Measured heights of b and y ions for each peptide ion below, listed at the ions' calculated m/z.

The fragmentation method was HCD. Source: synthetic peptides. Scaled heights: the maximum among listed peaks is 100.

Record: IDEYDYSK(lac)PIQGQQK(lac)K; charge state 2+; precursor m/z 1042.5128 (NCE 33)
998.563,100 <y8>|660.367,29 <y5>|358.161,19 <b3>|229.118,18 <b2>|788.426,15 <y6>|1285.711,14 <y10>|1198.679,12 <y9>|347.229,10 <y2>
636.251,7 <b5>|1448.774,6 <y11>|901.510,5 <y7>|147.113,4 <y1>|475.287,4 <y3>|1563.801,4 <y12>|603.346,3 <y4>

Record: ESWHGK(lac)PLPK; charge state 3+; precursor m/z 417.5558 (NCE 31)
244.166,100 <y2>|454.302,40 <y4>|424.753,20 <y7^2>|227.655,19 <y4^2>|147.113,16 <y1>|517.793,9 <y8^2>|711.440,8 <y6>|357.250,8 <y3>
561.309,4 <y9^2>|848.499,2 <y7>|217.082,1 <b2>|654.419,1 <y5>|797.358,1 <b6>|122.586,1 <y2^2>|447.709,1 <b7^2>|540.220,1 <b4>
299.124,1 <b5^2>|894.410,1 <b7>|356.224,1 <y6^2>|327.713,1 <y5^2>|1007.495,1 <b8>

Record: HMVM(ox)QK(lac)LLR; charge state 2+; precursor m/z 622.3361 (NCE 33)
269.107,100 <b2>|975.566,54 <y7>|1106.606,39 <y8>|175.119,23 <y1>|876.497,22 <y6>|368.175,19 <b3>|729.462,14 <y5>|601.403,8 <y4>
956.469,8 <b7>|401.287,7 <y3>|288.203,6 <y2>|843.385,5 <b6>|515.211,4 <b4>|422.196,3 <b6^2>|438.752,3 <y6^2>|643.269,3 <b5>
553.807,2 <y8^2>